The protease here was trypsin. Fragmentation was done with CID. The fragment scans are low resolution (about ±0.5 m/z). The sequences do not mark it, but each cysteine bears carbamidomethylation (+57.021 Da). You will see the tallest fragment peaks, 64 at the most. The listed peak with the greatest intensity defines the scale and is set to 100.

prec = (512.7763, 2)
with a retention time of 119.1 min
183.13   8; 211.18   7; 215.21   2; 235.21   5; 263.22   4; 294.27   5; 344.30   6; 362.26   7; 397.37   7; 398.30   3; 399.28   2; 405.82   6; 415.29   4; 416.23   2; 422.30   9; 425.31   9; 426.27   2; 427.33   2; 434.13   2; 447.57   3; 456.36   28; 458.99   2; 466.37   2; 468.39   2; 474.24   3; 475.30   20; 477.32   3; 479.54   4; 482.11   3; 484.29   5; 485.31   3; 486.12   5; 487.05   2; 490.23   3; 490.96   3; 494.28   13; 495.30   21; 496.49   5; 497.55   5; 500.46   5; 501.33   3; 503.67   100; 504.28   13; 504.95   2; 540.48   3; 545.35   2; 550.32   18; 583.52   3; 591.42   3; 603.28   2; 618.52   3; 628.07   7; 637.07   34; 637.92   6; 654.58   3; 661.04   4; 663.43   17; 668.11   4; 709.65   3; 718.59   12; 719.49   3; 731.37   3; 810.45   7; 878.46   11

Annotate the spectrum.
m/z 215.21: b_2
m/z 294.27: y_2
m/z 344.30: b_3-H2O
m/z 362.26: b_3
m/z 422.30: y_3
m/z 456.36: y_7++
m/z 475.30: b_4
m/z 503.67: prec-H2O++
m/z 550.32: y_4
m/z 603.28: b_5
m/z 663.43: y_5
m/z 731.37: b_6
m/z 810.45: y_6
m/z 878.46: b_7

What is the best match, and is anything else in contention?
{"(ac)-ATFIQQFK": "firm, 99%"}

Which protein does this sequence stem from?
ATP-binding cassette sub-family A member 5 (CGI_10018629, K1S066), residues 2 to 9 (not unique: other genes encoding it, 1).

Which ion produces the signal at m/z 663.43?
The ion at m/z 663.43 is y_5, corresponding to the last 5 residues (IQQFK), charge 1+.

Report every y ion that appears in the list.
y2, y3, y4, y5, y6 and y7.